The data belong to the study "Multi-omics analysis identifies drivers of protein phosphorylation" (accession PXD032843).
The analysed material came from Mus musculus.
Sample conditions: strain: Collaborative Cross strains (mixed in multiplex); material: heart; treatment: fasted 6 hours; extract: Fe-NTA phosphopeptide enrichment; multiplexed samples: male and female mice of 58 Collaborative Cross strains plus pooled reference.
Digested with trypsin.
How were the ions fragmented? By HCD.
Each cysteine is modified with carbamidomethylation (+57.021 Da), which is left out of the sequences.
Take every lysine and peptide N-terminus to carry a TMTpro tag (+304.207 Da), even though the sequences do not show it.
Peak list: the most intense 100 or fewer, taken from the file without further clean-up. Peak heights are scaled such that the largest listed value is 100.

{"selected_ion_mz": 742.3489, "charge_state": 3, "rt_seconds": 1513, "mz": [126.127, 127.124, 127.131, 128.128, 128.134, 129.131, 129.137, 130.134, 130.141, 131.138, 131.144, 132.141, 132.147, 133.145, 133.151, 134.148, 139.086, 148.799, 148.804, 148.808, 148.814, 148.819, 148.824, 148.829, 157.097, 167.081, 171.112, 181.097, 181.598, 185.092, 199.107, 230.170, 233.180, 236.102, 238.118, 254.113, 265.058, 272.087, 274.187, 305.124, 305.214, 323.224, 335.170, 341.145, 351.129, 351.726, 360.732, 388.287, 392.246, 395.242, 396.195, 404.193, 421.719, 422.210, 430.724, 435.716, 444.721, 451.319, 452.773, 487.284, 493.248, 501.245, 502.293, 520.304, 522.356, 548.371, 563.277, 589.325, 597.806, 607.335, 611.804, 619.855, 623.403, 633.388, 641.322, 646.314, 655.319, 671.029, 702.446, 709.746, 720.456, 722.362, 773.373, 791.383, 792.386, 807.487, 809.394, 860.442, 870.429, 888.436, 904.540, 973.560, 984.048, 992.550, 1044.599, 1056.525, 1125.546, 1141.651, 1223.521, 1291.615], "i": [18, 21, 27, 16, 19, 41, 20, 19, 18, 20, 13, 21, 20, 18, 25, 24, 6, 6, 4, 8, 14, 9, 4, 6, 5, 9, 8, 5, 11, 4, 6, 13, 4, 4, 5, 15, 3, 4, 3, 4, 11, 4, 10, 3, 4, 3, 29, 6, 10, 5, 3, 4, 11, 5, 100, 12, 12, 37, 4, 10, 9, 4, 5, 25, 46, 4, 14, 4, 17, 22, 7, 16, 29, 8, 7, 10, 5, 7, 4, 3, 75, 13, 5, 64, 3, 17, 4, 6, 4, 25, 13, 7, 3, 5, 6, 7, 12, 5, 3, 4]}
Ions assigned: [(126.127, "reporter"), (127.124, "reporter"), (127.131, "reporter"), (128.128, "reporter"), (128.134, "reporter"), (129.131, "reporter"), (129.137, "reporter"), (130.134, "reporter"), (130.141, "reporter"), (131.138, "reporter"), (131.144, "reporter"), (132.141, "reporter"), (132.147, "reporter"), (133.145, "reporter"), (133.151, "reporter"), (134.148, "reporter"), (157.097, "int PS-CO"), (167.081, "int PS-H2O"), (171.112, "int PT-CO"), (181.097, "int PT-H2O"), (185.092, "int PS"), (199.107, "int PT"), (265.058, "int S(+79.97)P"), (305.214, "whole tag"), (351.726, "y4-H2O++"), (360.732, "y4++"), (392.246, "b1"), (395.242, "y5-H2O++"), (451.319, "y1"), (452.773, "y6++"), (487.284, "y7-H3PO4++"), (502.293, "b2-H2O"), (520.304, "b2"), (522.356, "y2"), (563.277, "y8-NH3++"), (589.325, "b3-H2O"), (607.335, "b3"), (611.804, "y9-NH3++"), (619.855, "y10-H3PO4++"), (623.403, "y3"), (702.446, "y4-H2O"), (720.456, "y4"), (722.362, "b4"), (791.383, "b5-H3PO4"), (792.386, "b5-H3PO4 iso1"), (807.487, "y5"), (888.436, "b6-H3PO4"), (904.540, "y6"), (973.560, "y7-H3PO4"), (1044.599, "y8-H3PO4"), (1056.525, "b8-H3PO4"), (1125.546, "y8-NH3"), (1141.651, "y9-H3PO4"), (1223.521, "b9-H3PO4")]
ID: SQSDS(+79.97)PPAS(+79.97)PSPTAK
Conf.: 99%
PTMs: phosphorylation on S5 and phosphorylation on S9
Molecular formula: C76[13C]14H149N19[15N]4O37P2
Monoisotopic mass: 2224.0311 Da
Error: -2.8 ppm
Explained intensity: 69%
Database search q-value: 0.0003
Protein: Protein phosphatase 1, regulatory subunit 12B (Ppp1r12b, A0A571BGD8)
Location: 17-31
Measured neutral mass: 2224.025 Da
Order not shown by the fragments: S5-S9